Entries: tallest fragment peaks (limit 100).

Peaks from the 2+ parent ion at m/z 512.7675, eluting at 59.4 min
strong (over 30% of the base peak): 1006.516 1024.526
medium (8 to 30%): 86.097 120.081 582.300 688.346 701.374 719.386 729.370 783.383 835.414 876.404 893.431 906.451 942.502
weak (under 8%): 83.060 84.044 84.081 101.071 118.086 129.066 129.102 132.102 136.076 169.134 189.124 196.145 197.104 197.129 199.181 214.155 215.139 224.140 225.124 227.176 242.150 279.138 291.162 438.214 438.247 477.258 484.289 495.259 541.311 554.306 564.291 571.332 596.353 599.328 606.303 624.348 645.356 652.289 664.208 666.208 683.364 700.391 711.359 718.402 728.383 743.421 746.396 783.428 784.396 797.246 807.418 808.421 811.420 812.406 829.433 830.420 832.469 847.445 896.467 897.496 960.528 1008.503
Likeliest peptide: QLGRGSFM(+15.99)L
Est. probability: 99%
Mods: oxidation on M8 | Elemental formula: C44H73N13O13S | Mass error: +3.2 ppm | Intensity explained: 51% | Protein: COP9 signalosome complex subunit 5 (COPS5, Q92905) | Precursor neutral mass: 1023.520 Da | Order not shown by the fragments: G3-S6
Fragment annotation: Q-NH3 immonium 84.044, L/I immonium 86.097, a1 101.071, F immonium 120.081, y1 132.102, a2 214.155, y2-CH4SO 215.139, b2-H2O 224.140, b2-NH3 225.124, b2 242.150, y2 279.138, b6-H2O++ 291.162, b8-H2O++ 438.214, b4-NH3 438.247, a6 571.332, b6-NH3 582.300, b6 599.328, a7 718.402, y7-CH4SO 719.386, b7-H2O 728.383, b7-NH3 729.370, b7 746.396, y7 783.383, b8-CH4SO 829.433, y8-CH4SO 832.469, b8-NH3 876.404, b8 893.431, y8 896.467, parent 1024.526
Probable second peptide in the scan: RIVDGM(+15.99)FAV/2 at m/z 512.27, with y1 118.086, y2 189.124, b4 484.289, b5 541.311, b6 688.346, b7 835.414, b8 906.451

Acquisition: The material is from Homo sapiens. Sample details: run type: fraction series; strain: SK-N-MC expressing HLA-A*02:01; material: cells; health: Ewing sarcoma; treatment: untreated; extract: HLA class I peptides (bb7.2 immunoprecipitation); fraction: 6. The peptides were not produced by a protease digestion step. The spectra were recorded on Orbitrap Fusion.